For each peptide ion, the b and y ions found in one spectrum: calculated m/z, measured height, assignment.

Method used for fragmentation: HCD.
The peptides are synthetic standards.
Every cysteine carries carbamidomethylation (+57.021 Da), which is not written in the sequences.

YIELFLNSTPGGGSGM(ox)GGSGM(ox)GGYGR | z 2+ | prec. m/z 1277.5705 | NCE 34
1473.585, 76 "y17"
406.197, 90 "b3"
277.155, 100 "b2"
175.119, 66 "y1"

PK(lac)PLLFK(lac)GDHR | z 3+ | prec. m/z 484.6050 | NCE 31
1154.632, 1 "y9"
1057.579, 1 "y8"
944.495, 3 "y7"
831.411, 8 "y6"
768.465, 5 "b6"
684.342, 10 "y5"
677.878, 1 "y10²⁺"
639.348, 1 "b10²⁺"
621.397, 6 "b5"
577.819, 7 "y9²⁺"
529.293, 1 "y8²⁺"
508.313, 10 "b4"
484.226, 100 "y4"
472.751, 1 "y7²⁺"
427.205, 1 "y3"
416.209, 4 "y6²⁺"
395.229, 2 "b3"
384.736, 1 "b6²⁺"
342.675, 3 "y5²⁺"
312.178, 24 "y2"
298.176, 17 "b2"
242.617, 1 "y4²⁺"
175.119, 8 "y1"
156.593, 2 "y2²⁺"

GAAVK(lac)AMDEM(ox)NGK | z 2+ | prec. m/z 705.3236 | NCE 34
1210.544, 7 "y10"
1111.476, 61 "y9"
911.360, 100 "y8"
840.323, 47 "y7"
709.282, 22 "y6"
605.776, 3 "y10²⁺"
594.255, 21 "y5"
570.325, 5 "b6"
556.242, 12 "y9²⁺"
499.287, 10 "b5"
465.213, 14 "y4"
318.177, 16 "y3"
299.171, 22 "b4"
204.134, 10 "y2"
200.103, 97 "b3"
147.113, 8 "y1"
129.066, 20 "b2"

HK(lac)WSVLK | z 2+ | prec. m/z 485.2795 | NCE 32
832.493, 32 "y6"
823.446, 26 "b6"
710.362, 43 "b5"
632.377, 37 "y5"
611.294, 25 "b4"
524.262, 19 "b3"
446.297, 12 "y4"
416.750, 2 "y6²⁺"
359.265, 6 "y3"
355.685, 1 "b5²⁺"
338.182, 78 "b2"
306.150, 9 "b4²⁺"
260.197, 42 "y2"
147.113, 100 "y1"

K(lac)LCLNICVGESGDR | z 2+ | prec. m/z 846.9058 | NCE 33
719.332, 57 "y7"
620.263, 100 "y6"
563.242, 8 "y5"
553.748, 2 "y10²⁺"
434.199, 55 "y4"
360.170, 2 "y7²⁺"
347.167, 12 "y3"
314.207, 90 "b2"
290.146, 2 "y2"
175.119, 62 "y1"

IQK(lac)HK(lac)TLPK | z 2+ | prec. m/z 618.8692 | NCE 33
1123.647, 6 "y8"
1090.625, 1 "b8"
995.588, 44 "y7"
993.573, 21 "b7"
880.489, 24 "b6"
795.472, 36 "y6"
779.441, 11 "b5"
658.413, 19 "y5"
579.325, 8 "b4"
562.327, 11 "y8²⁺"
545.816, 1 "b8²⁺"
498.298, 18 "y7²⁺"
497.290, 2 "b7²⁺"
458.297, 9 "y4"
442.266, 15 "b3"
440.748, 4 "b6²⁺"
398.240, 4 "y6²⁺"
390.224, 1 "b5²⁺"
357.250, 8 "y3"
244.166, 100 "y2"
242.150, 17 "b2"
147.113, 14 "y1"

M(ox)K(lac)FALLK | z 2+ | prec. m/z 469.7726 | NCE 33
791.503, 20 "y6"
679.348, 11 "b5"
591.386, 76 "y5"
566.264, 34 "b4"
495.227, 27 "b3"
444.318, 44 "y4"
396.255, 2 "y6²⁺"
373.281, 26 "y3"
348.159, 37 "b2"
296.197, 12 "y5²⁺"
260.197, 67 "y2"
147.113, 100 "y1"

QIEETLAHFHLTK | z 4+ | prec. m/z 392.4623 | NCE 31
853.468, 5 "y7"
782.431, 7 "y6"
663.346, 5 "y11²⁺"
660.341, 2 "b11²⁺"
645.372, 21 "y5"
598.825, 2 "y10²⁺"
535.269, 10 "b9²⁺"
534.303, 44 "y9²⁺"
500.235, 2 "b4"
498.303, 13 "y4"
483.780, 28 "y8²⁺"
427.238, 100 "y7²⁺"
391.719, 59 "y6²⁺"
371.193, 11 "b3"
361.245, 13 "y3"
356.538, 2 "y9³⁺"
323.190, 8 "y5²⁺"
248.160, 20 "y2"
242.150, 10 "b2"
147.113, 81 "y1"